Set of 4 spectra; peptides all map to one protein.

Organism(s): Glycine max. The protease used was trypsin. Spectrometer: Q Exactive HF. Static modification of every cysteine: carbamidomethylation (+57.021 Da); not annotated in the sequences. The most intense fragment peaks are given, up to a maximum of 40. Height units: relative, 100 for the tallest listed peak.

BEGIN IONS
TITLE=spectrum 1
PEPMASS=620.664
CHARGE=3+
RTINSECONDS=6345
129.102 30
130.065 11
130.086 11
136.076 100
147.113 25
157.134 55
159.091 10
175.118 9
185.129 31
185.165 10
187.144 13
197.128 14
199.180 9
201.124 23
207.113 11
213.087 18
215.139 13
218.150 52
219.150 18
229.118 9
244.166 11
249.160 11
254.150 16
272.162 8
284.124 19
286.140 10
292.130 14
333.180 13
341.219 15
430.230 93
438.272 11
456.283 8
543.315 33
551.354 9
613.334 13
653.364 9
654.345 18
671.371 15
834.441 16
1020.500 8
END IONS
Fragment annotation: y1 147.113; y2 218.150; y3 333.180; y4 430.230; y5 543.315; y5^2 272.162; y6 671.371; y7 834.441; y9 1020.500; b2 185.129; b5 456.283; y1-18 129.102; y1-17 130.086; y2-17 201.124; y6-18 653.364; y6-17 654.345; b5-18 438.272; b6-18 551.354; a2 157.134; int. TI-28 187.144; int. TI-18 197.128; int. PD 213.087; int. TI 215.139; int. PDA 284.124; int. IGD 286.140; int. YQ 292.130; imm(Y) 136.076
Possible identities:
* AIIGTIGDVDAYQLPDAK [0.99]

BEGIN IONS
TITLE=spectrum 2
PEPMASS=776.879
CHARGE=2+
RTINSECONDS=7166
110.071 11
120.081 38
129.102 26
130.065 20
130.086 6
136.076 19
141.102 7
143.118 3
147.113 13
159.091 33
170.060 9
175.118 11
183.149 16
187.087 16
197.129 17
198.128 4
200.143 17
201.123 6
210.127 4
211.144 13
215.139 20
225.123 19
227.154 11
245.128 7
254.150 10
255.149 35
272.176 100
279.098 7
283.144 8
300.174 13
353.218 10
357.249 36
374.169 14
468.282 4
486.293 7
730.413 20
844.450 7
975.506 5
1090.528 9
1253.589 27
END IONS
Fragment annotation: y1 147.113; y3 357.249; y4 486.293; y6 730.413; y7 844.450; y8 975.506; y9 1090.528; y10 1253.589; b2 300.174; y1-18 129.102; y1-17 130.086; y4-18 468.282; a2 272.176; int. PL-28 183.149; int. PL 211.144; int. PF 245.128; int. YD 279.098; int. PFE 374.169; imm(F) 120.081; imm(Y) 136.076; imm(W) 159.091
Possible identities:
* WIYDMNPFEPLK [0.99]

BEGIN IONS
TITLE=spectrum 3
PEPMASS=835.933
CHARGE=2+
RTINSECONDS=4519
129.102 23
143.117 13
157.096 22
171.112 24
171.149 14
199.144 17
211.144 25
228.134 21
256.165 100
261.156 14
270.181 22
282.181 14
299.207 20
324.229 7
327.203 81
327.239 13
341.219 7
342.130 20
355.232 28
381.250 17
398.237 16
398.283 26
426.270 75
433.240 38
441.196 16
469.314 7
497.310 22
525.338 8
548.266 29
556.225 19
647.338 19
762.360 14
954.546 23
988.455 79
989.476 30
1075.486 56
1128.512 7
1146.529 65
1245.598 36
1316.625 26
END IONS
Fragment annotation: y2 261.156; y4 433.240; y5 548.266; y6 647.338; y7 762.360; y9 988.455; y10 1075.486; y11 1146.529; y12 1245.598; y13 1316.625; b2 157.096; b3 256.165; b4 355.232; b5 426.270; b6 525.338; y11-18 1128.512; a2 129.102; a4 327.239; int. VA-28 143.117; int. VA 171.112; int. VV-28 171.149; int. VV 199.144; int. VVA 270.181; int. VAVA 341.219; int. PED 342.130; int. PEDV 441.196; int. PEDVD 556.225
Possible identities:
* GVVVAVASPEDVDTANK [0.99]

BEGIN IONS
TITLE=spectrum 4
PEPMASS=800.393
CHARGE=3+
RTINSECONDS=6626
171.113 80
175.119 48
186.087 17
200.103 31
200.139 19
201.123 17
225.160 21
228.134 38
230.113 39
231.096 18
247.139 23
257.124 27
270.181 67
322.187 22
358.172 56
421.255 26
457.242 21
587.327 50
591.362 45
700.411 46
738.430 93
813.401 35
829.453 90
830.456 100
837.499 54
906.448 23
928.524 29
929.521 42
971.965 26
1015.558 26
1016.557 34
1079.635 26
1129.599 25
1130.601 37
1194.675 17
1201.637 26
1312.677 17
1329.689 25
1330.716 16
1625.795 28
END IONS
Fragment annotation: y1 175.119; y2 322.187; y3 421.255; y5 591.362; y6 738.430; y7 837.499; y9 1079.635; y14 1625.795; y14^2 813.401; y16^2 906.448; y17^2 971.965; b3 230.113; b4 358.172; b5 457.242; int. GAQ 257.124
Possible identities:
* TGAQVMSVSNDDDNKVFGIVFR [0.99]
Looks chimeric with: VAVLGGITEVQGAANSVEINNLAR (3+), giving b2 171.113; b3 270.181; y5 587.327; y6 700.411; y7 829.453; y8 928.524; y9 1015.558; y10 1129.599

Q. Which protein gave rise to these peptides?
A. Peptidase M16C associated domain-containing protein (LOC100778773, A0A0R4J2L6).

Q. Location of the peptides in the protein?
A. TGAQVMSVSNDDDNKVFGIVFR (128-149), WIYDMNPFEPLK (513-524), AIIGTIGDVDAYQLPDAK (987-1004), GVVVAVASPEDVDTANK (1050-1066).

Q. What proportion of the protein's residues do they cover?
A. The peptides include 69 of the 1078 residues of the protein (6%).